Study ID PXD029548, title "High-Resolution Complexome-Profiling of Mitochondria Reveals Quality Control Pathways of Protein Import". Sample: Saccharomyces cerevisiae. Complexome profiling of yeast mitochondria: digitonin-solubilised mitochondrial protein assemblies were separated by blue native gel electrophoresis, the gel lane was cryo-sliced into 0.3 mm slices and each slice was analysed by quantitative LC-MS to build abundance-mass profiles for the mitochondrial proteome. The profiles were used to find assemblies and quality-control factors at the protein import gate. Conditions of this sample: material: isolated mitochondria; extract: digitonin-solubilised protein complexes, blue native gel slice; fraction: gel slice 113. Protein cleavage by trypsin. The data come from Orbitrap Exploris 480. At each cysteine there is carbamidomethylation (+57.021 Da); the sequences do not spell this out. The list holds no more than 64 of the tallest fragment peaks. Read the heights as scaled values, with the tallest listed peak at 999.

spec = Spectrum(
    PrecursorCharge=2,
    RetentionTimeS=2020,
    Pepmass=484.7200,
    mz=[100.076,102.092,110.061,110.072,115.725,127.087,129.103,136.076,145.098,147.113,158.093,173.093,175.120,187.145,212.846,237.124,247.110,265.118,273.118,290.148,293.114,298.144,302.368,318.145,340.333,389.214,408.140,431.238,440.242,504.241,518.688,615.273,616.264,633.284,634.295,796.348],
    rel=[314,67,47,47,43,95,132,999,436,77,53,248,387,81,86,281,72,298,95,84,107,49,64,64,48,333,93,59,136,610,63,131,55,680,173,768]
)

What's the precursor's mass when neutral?
In daltons, 967.425, from (m/z − 1.00728) × 2.

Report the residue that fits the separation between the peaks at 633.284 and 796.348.
Peak-to-peak difference 163.064; matches tyrosine (Y), residue mass 163.063.

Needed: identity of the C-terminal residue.
R (arginine).

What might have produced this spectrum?
ATYEDVDR (almost certain)

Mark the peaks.
immonium Y: 136.076
a2: 145.098
y1-NH3: 158.093
b2: 173.093
y1: 175.120
internal TY-CO: 237.124
internal TY-H2O: 247.110
internal TY: 265.118
y2-NH3: 273.118
y2: 290.148
internal YE: 293.114
b3-H2O: 318.145
y3: 389.214
internal YED: 408.140
y4: 504.241
y5-H2O: 615.273
y5-NH3: 616.264
y5: 633.284
y6: 796.348

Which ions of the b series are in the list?
b2.